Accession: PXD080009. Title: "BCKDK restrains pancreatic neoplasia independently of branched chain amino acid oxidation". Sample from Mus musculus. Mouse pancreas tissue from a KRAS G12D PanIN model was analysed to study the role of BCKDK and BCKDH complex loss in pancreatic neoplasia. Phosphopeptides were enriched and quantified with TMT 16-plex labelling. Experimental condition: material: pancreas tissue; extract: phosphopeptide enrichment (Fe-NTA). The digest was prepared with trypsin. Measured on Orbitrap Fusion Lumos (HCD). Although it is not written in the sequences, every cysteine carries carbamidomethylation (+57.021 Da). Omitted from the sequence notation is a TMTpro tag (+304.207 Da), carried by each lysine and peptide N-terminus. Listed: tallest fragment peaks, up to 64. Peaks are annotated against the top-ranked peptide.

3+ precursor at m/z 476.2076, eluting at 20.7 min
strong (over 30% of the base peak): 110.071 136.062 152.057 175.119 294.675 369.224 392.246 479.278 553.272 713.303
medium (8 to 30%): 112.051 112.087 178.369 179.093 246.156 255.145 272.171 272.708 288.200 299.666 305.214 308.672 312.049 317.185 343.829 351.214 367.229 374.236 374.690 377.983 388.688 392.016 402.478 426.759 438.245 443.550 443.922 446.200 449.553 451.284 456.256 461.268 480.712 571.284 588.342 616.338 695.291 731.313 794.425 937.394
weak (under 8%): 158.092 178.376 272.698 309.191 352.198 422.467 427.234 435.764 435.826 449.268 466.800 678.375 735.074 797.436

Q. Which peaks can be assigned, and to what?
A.
mz,ion
110.071,imm(H)
112.087,imm(R-NH3)
158.092,y1-NH3
175.119,y1
255.145,y2-NH3
272.171,y2
299.666,b3-H2O++
305.214,tag ion
308.672,b3++
351.214,y3-H2O
352.198,y3-NH3
369.224,y3
388.688,b4++
392.246,b1
438.245,y4-H3PO4
443.550,parent-H3PO4+++
446.200,b5++
451.284,a2
461.268,b2-H2O
479.278,b2
480.712,b6-H3PO4++
553.272,y5-H3PO4
588.342,a3
616.338,b3
713.303,y6-H3PO4
937.394,y8-H3PO4

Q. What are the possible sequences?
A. SSHCDS[Phospho]PPR
Chance of being right: 0.99

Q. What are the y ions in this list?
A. y1, y2 and y3.